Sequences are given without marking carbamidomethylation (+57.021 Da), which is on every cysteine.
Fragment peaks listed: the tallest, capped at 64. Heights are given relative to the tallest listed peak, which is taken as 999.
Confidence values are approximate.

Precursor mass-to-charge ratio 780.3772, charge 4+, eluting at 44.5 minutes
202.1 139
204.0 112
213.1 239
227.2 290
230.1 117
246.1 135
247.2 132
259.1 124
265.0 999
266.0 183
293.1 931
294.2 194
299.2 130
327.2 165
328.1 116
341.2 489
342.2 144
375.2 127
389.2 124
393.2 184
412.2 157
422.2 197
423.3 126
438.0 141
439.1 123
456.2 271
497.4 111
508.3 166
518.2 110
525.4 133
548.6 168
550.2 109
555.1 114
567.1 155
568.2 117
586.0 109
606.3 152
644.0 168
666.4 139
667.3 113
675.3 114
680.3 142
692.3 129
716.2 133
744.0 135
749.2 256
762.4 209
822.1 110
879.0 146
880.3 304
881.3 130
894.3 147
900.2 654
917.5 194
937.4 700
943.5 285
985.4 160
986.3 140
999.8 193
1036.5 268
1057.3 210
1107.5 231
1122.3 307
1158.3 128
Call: YEEPDNEEDLEIRPPVVTIMGHVDHGK
Estimated confidence: 99%
Alternatives: none close
Intensity explained: 42% | Bonds covered: 15 of 26 | Protein match: Translation initiation factor IF-2 (infB, P17889) | Order taken from the database: Y1-E2, P4-E8, L10-E11, P14-T18, G26-K27
Ion assignments: 265.0 a2, 293.1 b2, 900.2 y24^3, 341.2 y3, 880.3 y8, 456.2 y4, 749.2 y7, 1057.3 y19^2, 422.2 b3, 999.8 y18^2, 879.0 y16^2, 744.0 y14^2, 881.3 y8 M+1, 692.3 y6, 555.1 y5, 675.3 y6-NH3, 204.0 y2, 497.4 y9^2, 822.1 y15^2

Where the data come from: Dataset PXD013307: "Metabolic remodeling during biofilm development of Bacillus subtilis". Sample organism: Bacillus subtilis subsp. subtilis NCIB 3610 = ATCC 6051 = DSM 10. Cell pellets lysed in 6 M guanidine HCl with heating, methanol precipitation, reduction/alkylation (TCEP/CAA) in urea, overnight trypsin digestion, Strata-X desalting; peptides analysed by nanoLC-MS/MS on Orbitrap instruments. Experimental condition: strain: NCIB 3610; material: pellicle biofilm cells; time: 28 h. Proteolytic enzyme: trypsin. Fragmentation | HCD. The fragment scans are low resolution (about ±0.5 m/z).